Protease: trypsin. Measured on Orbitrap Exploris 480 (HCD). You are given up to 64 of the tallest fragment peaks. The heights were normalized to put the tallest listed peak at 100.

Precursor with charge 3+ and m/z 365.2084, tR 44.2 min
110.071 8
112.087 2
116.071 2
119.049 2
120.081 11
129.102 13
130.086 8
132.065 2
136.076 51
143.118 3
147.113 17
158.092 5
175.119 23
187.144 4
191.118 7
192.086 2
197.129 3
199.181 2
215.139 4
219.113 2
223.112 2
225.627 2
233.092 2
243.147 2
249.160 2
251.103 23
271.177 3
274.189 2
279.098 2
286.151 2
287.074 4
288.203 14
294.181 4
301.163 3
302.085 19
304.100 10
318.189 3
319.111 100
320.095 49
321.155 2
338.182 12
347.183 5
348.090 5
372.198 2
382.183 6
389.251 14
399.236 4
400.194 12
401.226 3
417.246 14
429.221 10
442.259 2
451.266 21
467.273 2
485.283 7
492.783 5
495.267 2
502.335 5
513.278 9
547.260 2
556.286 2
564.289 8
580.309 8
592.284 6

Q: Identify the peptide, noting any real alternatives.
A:
1. RSGQYITLR, 0.99

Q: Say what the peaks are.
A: 136.076 imm Y | 175.119 y(1) | 288.203 y(2) | 389.251 y(3) | 429.221 b(4) | 564.289 a(5) | 592.284 b(5) | 502.335 y(4) | 158.092 y(1)-NH3 | 301.163 b(3) | 401.226 a(4) | 271.177 y(2)-NH3 | 112.087 imm R-NH3

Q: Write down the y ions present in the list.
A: y1, y2, y3 and y4.

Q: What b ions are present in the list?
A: b3, b4 and b5.